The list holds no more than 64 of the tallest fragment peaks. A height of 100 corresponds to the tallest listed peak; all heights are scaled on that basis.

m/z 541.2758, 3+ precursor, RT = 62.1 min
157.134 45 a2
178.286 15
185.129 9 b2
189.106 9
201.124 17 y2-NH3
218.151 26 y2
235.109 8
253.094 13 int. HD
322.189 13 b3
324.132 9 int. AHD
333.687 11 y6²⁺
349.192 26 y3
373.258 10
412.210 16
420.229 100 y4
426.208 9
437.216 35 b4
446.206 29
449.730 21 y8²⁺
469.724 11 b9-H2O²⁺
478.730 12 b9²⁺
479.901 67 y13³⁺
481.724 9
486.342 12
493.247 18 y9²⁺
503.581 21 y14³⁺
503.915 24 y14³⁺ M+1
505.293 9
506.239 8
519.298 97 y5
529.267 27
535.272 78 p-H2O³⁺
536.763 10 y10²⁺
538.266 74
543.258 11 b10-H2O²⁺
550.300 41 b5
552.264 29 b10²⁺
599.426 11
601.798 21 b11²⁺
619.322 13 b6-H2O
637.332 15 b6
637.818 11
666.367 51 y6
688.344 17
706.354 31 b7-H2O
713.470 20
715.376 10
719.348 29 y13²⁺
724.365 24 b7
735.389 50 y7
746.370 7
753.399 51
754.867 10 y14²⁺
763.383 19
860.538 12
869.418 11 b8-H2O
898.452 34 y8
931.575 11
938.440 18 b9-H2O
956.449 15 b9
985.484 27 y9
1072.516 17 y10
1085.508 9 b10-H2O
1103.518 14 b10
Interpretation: IAHDISSYS(-h2o)FVAMAK (65%) / IAHDISS(-h2o)YSFVAMAK (15%)
Too few site-determining ions to place the modification firmly.

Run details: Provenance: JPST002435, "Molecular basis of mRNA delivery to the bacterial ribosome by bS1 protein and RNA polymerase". Material from Escherichia coli was analysed. The sample: fraction: peptide SEC fraction 10. enzyme=trypsin. The mass spectrometer used was Orbitrap Fusion Lumos, with HCD as the fragmentation method.